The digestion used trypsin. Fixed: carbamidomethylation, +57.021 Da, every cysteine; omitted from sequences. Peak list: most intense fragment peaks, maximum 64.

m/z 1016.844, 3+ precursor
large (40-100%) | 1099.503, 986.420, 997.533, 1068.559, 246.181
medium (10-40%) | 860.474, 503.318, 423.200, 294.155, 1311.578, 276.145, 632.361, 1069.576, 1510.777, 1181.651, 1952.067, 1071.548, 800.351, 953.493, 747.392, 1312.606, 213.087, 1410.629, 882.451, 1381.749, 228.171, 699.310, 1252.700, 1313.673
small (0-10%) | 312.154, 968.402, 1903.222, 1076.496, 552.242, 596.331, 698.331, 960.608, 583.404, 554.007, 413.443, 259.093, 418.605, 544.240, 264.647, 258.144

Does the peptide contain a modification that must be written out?
None to report.

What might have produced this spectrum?
1. HGVEEFTADIPDVKEEALAHLDESGIVK, 99%

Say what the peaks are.
1099.503 -> b10+ | 986.420 -> b9+ | 997.533 -> y9+ | 1068.559 -> y10+ | 246.181 -> y2+ | 860.474 -> y8+ | 503.318 -> y5+ | 423.200 -> b4+ | 294.155 -> b3+ | 1311.578 -> b12+ | 276.145 -> b3-H2O+ | 632.361 -> y6+ | 1069.576 -> y10+ M+1 | 1510.777 -> y14+ | 1181.651 -> y11+ | 800.351 -> b7+ | 747.392 -> y7+ | 213.087 -> internal PD | 1381.749 -> y13+ | 228.171 -> y2-H2O+ | 699.310 -> b6+ | 1252.700 -> y12+ | 1313.673 -> y24++ | 312.154 -> internal PDV | 968.402 -> b9-H2O+ | 552.242 -> b5+ | 698.331 -> internal PDVKEE | 259.093 -> internal EE | 258.144 -> internal KE

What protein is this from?
Bifunctional DNA-directed RNA polymerase subunit beta-beta' (rpoBC, O25806, Helicobacter pylori), residues 855 to 882.

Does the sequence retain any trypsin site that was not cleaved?
The peptide has 1, after K14.

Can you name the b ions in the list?
b3, b4, b5, b6, b7, b9, b10 and b12.